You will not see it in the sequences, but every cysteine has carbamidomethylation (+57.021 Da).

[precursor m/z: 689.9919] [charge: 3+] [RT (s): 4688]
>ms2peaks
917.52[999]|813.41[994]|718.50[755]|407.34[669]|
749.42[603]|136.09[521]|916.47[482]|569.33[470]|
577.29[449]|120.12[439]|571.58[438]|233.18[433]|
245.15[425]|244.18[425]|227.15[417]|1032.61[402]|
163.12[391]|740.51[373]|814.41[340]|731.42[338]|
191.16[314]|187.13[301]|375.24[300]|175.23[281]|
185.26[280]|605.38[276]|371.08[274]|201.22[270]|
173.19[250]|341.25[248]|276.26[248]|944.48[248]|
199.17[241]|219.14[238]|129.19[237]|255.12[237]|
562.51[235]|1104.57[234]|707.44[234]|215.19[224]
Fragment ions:
| m/z | ion |
|---|---|
| 175.23 | y(1) |
| 571.58 | y(5) |
| 731.42 | y(6) |
| 944.48 | y(8) |
| 749.42 | b(12)++ |
| 255.12 | y(2)-NH3 |
| 740.51 | b(12)-H2O++ |
| 233.18 | a(2) |
| 120.12 | F immonium |
| 136.09 | Y immonium |
Peptide: M[+15.9949]IPFVENNYNVCELGPR
Confidence: probable, 90%
Also possible: none
Mods: oxidation on M1; Elemental formula: C90H138N24O28S2; Calculated monoisotopic mass: 2066.9554 Da; Error: -0.7 ppm; Bond coverage: 4 of 16; Residues the ladder does not order: M1-Y9, N10-V11, E13-P16

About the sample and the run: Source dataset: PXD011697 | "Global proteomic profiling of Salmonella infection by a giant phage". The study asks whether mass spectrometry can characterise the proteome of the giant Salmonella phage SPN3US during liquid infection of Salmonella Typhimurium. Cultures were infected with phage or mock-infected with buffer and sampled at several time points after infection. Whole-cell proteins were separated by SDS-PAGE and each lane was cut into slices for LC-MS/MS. Sample details: organism: Salmonella enterica serovar Typhimurium; material: cells; medium: M9CA medium with glucose. Protein digestion was performed with trypsin. Data were collected on Orbitrap Fusion Lumos. The fragment scans are low resolution (about ±0.5 m/z).